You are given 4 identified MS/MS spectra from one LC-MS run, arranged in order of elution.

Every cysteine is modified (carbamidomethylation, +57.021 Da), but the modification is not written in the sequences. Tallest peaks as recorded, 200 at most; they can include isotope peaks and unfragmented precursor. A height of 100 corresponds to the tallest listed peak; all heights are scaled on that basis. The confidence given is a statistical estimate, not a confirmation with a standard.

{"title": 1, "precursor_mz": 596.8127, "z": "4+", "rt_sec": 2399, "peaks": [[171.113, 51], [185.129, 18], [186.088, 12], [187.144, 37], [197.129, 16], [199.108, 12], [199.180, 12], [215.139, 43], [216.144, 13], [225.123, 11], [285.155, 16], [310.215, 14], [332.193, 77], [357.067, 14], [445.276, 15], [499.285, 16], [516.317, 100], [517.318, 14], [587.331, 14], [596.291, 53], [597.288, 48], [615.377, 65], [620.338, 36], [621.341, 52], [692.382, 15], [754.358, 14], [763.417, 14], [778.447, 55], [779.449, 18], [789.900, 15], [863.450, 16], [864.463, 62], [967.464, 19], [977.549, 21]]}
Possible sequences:
1. AVNAGKDESAKLYCVYVAIGQK (0.90)
Share of listed intensity explained: 47%; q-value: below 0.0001; Protein: ATP synthase subunit alpha (atpA, B8H5I2); Residues: 189-210; Organism: Caulobacter vibrioides; Observed mass: 2383.222 Da; Residues whose order the peaks leave open: A1-V2, A4-C14, G20-K22
Fragment ions:
332.193  y3
445.276  y4
516.317  y5
615.377  y6
778.447  y7
171.113  b2
285.155  b3
754.358  b14²⁺
499.285  y5-NH3
185.129  internal-AI
186.088  internal-NA
517.318  y5 iso1
779.449  y7 iso1

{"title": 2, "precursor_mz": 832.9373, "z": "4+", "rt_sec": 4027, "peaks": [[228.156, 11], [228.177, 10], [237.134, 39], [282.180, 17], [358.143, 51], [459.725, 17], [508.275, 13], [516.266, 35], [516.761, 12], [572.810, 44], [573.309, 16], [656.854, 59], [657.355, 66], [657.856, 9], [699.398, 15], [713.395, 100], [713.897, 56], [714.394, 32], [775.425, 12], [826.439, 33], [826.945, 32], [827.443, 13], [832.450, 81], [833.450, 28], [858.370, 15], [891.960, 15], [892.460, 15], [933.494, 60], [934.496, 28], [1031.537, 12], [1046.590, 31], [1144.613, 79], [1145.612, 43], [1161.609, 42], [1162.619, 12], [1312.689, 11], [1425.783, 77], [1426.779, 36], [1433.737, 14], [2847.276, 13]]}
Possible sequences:
1. VHSGSALEHLIPAIPEMIGGSADLTGSNNTLVK (0.90)
Share of listed intensity explained: 86%; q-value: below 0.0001; Protein: Transketolase (CCNA_03735, A0A0H3CFS6); Residues: 352-384; Organism: Caulobacter vibrioides; Observed mass: 3327.720 Da; Residues whose order the peaks leave open: V1-H2, S3-H9, P12-A13, G19-A22, T25-G26, S27-K33
Fragment ions:
775.425  y7
933.494  y9
1046.590  y10
1161.609  y11
1433.737  y15
237.134  b2
459.725  b9²⁺
1031.537  b10
516.266  b10²⁺
1144.613  b11
572.810  b11²⁺
1312.689  b13
656.854  b13²⁺
1425.783  b14
713.395  b14²⁺
508.275  b15³⁺
826.439  b16²⁺
891.960  b17²⁺
282.180  internal-IPA
358.143  internal-PEM
573.309  b11²⁺ iso1
657.355  b13²⁺ iso1
657.856  b13²⁺ iso2
713.897  b14²⁺ iso1
714.394  b14²⁺ iso2
826.945  b16²⁺ iso1
827.443  b16²⁺ iso2
892.460  b17²⁺ iso1
934.496  y9 iso1
1145.612  b11 iso1
1162.619  y11 iso1
1426.779  b14 iso1

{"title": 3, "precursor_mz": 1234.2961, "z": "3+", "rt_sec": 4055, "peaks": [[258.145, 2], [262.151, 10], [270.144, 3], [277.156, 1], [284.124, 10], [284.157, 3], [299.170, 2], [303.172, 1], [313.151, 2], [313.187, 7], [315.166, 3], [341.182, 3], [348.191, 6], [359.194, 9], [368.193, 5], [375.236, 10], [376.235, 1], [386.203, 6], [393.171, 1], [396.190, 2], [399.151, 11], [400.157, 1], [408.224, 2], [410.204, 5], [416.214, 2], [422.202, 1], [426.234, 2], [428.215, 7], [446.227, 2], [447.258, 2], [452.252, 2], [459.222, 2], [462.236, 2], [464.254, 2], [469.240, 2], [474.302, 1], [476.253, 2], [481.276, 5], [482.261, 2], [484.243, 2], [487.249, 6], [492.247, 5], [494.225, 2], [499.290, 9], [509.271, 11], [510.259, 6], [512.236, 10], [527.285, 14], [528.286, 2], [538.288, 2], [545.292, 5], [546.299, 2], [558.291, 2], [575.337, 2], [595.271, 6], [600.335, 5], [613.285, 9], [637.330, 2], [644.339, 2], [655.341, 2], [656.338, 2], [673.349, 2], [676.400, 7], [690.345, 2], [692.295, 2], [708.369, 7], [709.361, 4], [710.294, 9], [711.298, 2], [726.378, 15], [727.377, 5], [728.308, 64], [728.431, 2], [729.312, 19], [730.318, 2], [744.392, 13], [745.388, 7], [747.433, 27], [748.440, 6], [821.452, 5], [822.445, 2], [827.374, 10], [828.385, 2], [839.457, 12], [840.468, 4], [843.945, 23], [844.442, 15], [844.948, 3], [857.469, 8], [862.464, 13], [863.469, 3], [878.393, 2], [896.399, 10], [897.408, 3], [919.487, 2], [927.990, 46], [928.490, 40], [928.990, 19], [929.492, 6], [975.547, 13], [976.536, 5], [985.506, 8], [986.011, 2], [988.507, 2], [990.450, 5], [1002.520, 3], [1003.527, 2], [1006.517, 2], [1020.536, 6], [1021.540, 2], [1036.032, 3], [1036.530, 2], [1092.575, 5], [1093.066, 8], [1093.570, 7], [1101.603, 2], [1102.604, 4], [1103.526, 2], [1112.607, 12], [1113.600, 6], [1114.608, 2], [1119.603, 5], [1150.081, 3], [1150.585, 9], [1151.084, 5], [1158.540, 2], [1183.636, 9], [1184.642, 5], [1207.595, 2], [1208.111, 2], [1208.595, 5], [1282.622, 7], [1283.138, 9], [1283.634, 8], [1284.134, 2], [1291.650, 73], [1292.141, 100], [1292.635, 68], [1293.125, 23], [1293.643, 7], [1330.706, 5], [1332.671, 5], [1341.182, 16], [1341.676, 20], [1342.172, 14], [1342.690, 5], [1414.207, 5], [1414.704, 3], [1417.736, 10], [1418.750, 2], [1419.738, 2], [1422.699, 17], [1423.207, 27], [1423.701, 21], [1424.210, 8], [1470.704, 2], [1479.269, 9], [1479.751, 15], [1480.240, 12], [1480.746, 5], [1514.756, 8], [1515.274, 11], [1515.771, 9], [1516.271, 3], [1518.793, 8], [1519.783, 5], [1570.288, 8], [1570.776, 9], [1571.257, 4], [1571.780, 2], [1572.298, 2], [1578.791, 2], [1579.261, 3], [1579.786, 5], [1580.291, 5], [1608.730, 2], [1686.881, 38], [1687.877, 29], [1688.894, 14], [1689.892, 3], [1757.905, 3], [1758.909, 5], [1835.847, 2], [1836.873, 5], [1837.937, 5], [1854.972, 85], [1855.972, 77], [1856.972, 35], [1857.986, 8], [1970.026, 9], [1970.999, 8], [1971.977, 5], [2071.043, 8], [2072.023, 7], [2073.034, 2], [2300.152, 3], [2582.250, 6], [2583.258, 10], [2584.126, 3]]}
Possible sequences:
1. GSITSVQAIYVPADDLTDPAPATSFAHLDATTVLSR (0.99)
Share of listed intensity explained: 73%; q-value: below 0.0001; Protein: ATP synthase subunit beta (atpD, Q9A2V9); Residues: 364-399; Organism: Caulobacter vibrioides; Observed mass: 3699.866 Da; Residues whose order the peaks leave open: G1-I3, P12-A13, P21-A22, S35-R36
Fragment ions:
262.151  y2
375.236  y3
474.302  y4
676.400  y6
747.433  y7
862.464  y8
975.547  y9
1112.607  y10
1183.636  y11
1330.706  y12
1417.736  y13
1518.793  y14
1686.881  y16
843.945  y16²⁺
1757.905  y17
1854.972  y18
927.990  y18²⁺
1970.026  y19
985.506  y19²⁺
2071.043  y20
1036.032  y20²⁺
1092.575  y21²⁺
1150.081  y22²⁺
1207.595  y23²⁺
2582.250  y25
1291.650  y25²⁺
1341.182  y26²⁺
1422.699  y27²⁺
1479.269  y28²⁺
1514.756  y29²⁺
1578.791  y30²⁺
258.145  b3
359.194  b4
446.227  b5
545.292  b6
673.349  b7
744.392  b8
857.469  b9
1020.536  b10
1119.603  b11
1837.937  y18-NH3
919.487  y18-NH3²⁺
1282.622  y25-H2O²⁺
1332.671  y26-NH3²⁺
1414.207  y27-NH3²⁺
1570.288  y30-NH3²⁺
341.182  b4-H2O
428.215  b5-H2O
527.285  b6-H2O
655.341  b7-H2O
726.378  b8-H2O
839.457  b9-H2O
1002.520  b10-H2O
1101.603  b11-H2O
270.144  internal-PAT
277.156  internal-IY
284.124  internal-PAD
299.170  internal-VQA
313.187  internal-QAI
315.166  internal-SVQ
348.191  internal-AIY
386.203  internal-SVQA
399.151  internal-PADD
416.214  internal-TSVQ
447.258  internal-AIYV
476.253  internal-QAIY
512.236  internal-PADDL
613.285  internal-PADDLT
400.157  internal-PADD iso1
528.286  b6-H2O iso1
546.299  b6 iso1
727.377  b8-H2O iso1
745.388  b8 iso1
748.440  y7 iso1
844.442  y16²⁺ iso1
844.948  y16²⁺ iso2
863.469  y8 iso1
928.490  y18²⁺ iso1
928.990  y18²⁺ iso2
929.492  y18²⁺ iso3
986.011  y19²⁺ iso1
1003.527  b10-H2O iso1
1021.540  b10 iso1
1036.530  y20²⁺ iso1
1184.642  y11 iso1
1292.141  y25²⁺ iso1
1292.635  y25²⁺ iso2
1293.125  y25²⁺ iso3
1341.676  y26²⁺ iso1
1342.172  y26²⁺ iso2
1414.704  y27-NH3²⁺ iso1
1418.750  y13 iso1
1423.207  y27²⁺ iso1
1423.701  y27²⁺ iso2
1424.210  y27²⁺ iso3
1687.877  y16 iso1
1688.894  y16 iso2
1689.892  y16 iso3
1758.909  y17 iso1
1855.972  y18 iso1
1856.972  y18 iso2
1857.986  y18 iso3
2583.258  y25 iso1

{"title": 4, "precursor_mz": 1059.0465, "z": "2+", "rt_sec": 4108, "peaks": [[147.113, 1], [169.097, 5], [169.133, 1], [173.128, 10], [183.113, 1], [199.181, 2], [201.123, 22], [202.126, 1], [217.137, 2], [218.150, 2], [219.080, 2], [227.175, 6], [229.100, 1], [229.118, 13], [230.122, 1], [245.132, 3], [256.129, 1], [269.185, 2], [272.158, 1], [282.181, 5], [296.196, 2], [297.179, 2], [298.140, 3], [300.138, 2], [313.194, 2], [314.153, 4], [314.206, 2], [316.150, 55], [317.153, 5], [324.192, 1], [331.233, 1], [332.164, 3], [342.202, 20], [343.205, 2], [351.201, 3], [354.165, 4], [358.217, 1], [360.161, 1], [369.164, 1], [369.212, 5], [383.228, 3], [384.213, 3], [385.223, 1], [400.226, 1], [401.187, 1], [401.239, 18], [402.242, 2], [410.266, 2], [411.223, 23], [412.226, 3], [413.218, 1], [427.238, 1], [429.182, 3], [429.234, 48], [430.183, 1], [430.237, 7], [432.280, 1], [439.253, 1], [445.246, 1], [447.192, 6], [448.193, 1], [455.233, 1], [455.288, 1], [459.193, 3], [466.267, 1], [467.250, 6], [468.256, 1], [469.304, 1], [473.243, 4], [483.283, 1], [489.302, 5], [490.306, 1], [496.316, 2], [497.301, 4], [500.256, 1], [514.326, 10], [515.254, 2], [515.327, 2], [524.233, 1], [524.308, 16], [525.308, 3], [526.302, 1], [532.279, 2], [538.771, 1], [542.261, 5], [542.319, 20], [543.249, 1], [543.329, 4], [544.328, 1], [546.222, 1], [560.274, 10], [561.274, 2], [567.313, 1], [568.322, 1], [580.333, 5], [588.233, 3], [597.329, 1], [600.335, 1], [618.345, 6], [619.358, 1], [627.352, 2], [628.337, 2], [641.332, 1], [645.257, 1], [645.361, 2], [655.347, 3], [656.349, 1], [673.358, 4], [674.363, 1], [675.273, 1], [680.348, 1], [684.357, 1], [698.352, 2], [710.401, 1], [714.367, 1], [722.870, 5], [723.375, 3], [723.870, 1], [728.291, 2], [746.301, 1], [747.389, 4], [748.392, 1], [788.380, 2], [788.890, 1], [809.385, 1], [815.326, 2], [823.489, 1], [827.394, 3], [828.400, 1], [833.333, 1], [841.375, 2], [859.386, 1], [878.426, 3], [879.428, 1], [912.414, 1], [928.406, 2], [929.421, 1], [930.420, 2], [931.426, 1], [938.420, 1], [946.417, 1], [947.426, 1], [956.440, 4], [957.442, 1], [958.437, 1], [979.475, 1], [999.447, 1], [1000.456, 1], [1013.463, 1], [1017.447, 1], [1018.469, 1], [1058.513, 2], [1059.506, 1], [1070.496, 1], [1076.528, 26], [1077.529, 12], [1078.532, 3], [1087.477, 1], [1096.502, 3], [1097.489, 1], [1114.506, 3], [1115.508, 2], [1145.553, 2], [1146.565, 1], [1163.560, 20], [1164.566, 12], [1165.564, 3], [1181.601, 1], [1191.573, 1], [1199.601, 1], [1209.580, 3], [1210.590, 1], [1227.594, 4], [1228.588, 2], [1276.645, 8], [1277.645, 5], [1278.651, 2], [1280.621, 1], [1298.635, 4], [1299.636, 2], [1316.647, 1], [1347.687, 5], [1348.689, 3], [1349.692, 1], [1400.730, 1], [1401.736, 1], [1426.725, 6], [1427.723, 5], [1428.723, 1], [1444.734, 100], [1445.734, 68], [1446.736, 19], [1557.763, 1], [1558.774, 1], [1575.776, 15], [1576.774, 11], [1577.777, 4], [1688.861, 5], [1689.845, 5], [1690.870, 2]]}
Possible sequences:
1. SIDILMPALSPTMEEGTLAK (0.99)
Share of listed intensity explained: 79%; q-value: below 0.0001; Protein: Acetyltransferase component of pyruvate dehydrogenase complex (CCNA_01803, A0A0H3C893); Residues: 2-21; Organism: Caulobacter vibrioides; Observed mass: 2116.078 Da; Residues whose order the peaks leave open: S1-I2
Fragment ions:
147.113  y1
218.150  y2
331.233  y3
432.280  y4
489.302  y5
618.345  y6
747.389  y7
878.426  y8
979.475  y9
1076.528  y10
538.771  y10²⁺
1163.560  y11
1276.645  y12
1347.687  y13
1444.734  y14
722.870  y14²⁺
1575.776  y15
1688.861  y16
201.123  b2
316.150  b3
429.234  b4
542.319  b5
673.358  b6
314.206  y3-NH3
600.335  y6-H2O
1145.553  y11-H2O
1426.725  y14-H2O
1557.763  y15-H2O
183.113  b2-H2O
298.140  b3-H2O
411.223  b4-H2O
524.308  b5-H2O
655.347  b6-H2O
173.128  a2
401.239  a4
514.326  a5
645.361  a6
169.097  internal-PA
199.181  internal-IL-CO
217.137  internal-LM-CO
227.175  internal-IL
229.100  internal-MP
229.118  internal-ID
245.132  internal-LM
272.158  internal-ALS
282.181  internal-PAL
300.138  internal-MPA
342.202  internal-IDI
358.217  internal-ILM
369.212  internal-PALS
455.288  internal-IDIL
459.193  internal-PTME
466.267  internal-PALSP
473.243  internal-DILM
567.313  internal-PALSPT
588.233  internal-PTMEE
645.257  internal-PTMEEG
202.126  b2 iso1
230.122  internal-ID iso1
317.153  b3 iso1
343.205  internal-IDI iso1
402.242  a4 iso1
412.226  b4-H2O iso1
430.237  b4 iso1
490.306  y5 iso1
515.327  a5 iso1
525.308  b5-H2O iso1
656.349  b6-H2O iso1
674.363  b6 iso1
723.375  y14²⁺ iso1
723.870  y14²⁺ iso2
748.392  y7 iso1
879.428  y8 iso1
1077.529  y10 iso1
1078.532  y10 iso2
1146.565  y11-H2O iso1
1164.566  y11 iso1
1165.564  y11 iso2
1277.645  y12 iso1
1278.651  y12 iso2
1348.689  y13 iso1
1349.692  y13 iso2
1427.723  y14-H2O iso1
1428.723  y14-H2O iso2
1445.734  y14 iso1
1446.736  y14 iso2
1558.774  y15-H2O iso1
1576.774  y15 iso1
1577.777  y15 iso2

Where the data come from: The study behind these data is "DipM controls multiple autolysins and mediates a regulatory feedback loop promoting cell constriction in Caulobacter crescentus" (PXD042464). The sample under study is from Caulobacter vibrioides. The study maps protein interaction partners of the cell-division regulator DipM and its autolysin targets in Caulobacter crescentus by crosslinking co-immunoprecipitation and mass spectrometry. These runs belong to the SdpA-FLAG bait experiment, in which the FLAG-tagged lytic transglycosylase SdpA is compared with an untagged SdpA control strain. Proteins were proteolysed with trypsin. Fragmentation: HCD; instrument: Q Exactive Plus.